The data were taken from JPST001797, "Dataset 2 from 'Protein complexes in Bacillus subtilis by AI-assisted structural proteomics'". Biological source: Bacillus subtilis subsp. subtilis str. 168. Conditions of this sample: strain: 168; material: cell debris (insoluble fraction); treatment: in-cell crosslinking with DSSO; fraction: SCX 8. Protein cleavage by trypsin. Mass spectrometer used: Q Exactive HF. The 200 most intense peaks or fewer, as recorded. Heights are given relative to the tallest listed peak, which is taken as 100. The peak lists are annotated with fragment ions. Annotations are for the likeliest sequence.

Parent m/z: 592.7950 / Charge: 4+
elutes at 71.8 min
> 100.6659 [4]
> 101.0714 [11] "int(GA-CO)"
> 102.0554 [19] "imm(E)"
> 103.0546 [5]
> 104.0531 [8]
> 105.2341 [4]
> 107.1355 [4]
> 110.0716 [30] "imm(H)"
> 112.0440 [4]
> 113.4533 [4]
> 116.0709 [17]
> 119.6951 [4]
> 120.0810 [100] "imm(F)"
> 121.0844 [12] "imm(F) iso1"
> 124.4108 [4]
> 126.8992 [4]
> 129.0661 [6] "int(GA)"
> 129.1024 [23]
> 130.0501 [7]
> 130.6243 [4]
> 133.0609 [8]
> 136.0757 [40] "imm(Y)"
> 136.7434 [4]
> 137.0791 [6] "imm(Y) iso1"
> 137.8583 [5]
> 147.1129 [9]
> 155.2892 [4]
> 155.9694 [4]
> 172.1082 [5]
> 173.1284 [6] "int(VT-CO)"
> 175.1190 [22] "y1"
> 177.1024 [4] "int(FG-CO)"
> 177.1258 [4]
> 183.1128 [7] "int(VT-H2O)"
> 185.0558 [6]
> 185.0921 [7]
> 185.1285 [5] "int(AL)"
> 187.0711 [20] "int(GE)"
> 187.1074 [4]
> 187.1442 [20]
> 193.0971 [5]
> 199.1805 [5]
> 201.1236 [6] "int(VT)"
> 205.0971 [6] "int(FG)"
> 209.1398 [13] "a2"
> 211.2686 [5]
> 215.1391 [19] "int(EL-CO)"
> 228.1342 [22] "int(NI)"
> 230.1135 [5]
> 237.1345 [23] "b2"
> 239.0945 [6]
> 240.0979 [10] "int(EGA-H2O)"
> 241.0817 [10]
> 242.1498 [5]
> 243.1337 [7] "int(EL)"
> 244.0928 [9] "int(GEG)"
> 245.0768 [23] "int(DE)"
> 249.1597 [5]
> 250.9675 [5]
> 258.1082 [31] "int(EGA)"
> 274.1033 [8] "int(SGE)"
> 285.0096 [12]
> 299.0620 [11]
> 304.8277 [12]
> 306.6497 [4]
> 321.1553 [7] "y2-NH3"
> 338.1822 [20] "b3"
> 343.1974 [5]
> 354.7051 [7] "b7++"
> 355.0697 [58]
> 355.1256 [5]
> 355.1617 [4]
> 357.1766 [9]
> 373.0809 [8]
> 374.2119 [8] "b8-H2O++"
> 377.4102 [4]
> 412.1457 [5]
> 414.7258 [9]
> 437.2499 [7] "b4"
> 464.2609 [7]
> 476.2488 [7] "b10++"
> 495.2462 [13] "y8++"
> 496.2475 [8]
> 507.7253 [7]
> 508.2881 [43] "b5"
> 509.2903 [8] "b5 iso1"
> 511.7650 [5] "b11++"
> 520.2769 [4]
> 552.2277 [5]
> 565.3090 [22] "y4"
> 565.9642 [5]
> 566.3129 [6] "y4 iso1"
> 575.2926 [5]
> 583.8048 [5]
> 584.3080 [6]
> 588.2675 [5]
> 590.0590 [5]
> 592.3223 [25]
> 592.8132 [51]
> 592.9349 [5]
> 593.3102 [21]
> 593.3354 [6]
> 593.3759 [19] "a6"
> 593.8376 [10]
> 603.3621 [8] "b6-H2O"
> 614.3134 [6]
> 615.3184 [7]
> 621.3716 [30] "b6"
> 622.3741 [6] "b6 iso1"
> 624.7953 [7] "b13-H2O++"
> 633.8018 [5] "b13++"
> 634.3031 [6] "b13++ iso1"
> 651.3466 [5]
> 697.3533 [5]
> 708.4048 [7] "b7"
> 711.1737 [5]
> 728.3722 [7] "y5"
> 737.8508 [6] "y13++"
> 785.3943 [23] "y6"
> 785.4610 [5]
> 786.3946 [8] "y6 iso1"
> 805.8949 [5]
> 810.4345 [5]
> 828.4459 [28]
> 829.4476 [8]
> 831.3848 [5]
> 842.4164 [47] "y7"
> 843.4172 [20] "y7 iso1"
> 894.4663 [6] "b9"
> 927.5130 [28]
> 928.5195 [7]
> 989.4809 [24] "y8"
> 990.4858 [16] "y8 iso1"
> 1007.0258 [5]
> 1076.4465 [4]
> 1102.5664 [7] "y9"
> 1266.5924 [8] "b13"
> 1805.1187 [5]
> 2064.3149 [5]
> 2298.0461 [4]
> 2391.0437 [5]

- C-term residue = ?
  That is arginine (R).

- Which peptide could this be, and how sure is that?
  HVTVALSGEGADELFGGYNIYR
Probability: 99%

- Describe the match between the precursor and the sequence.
  The theoretical m/z is 592.7947, which gives an error of +0.6 ppm.

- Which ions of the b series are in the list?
  b2, b3, b4, b5, b6, b7, b9, b10, b11 and b13.

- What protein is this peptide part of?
  Asparagine synthetase [glutamine-hydrolyzing] 1 (asnB, P54420), residues 355 to 376.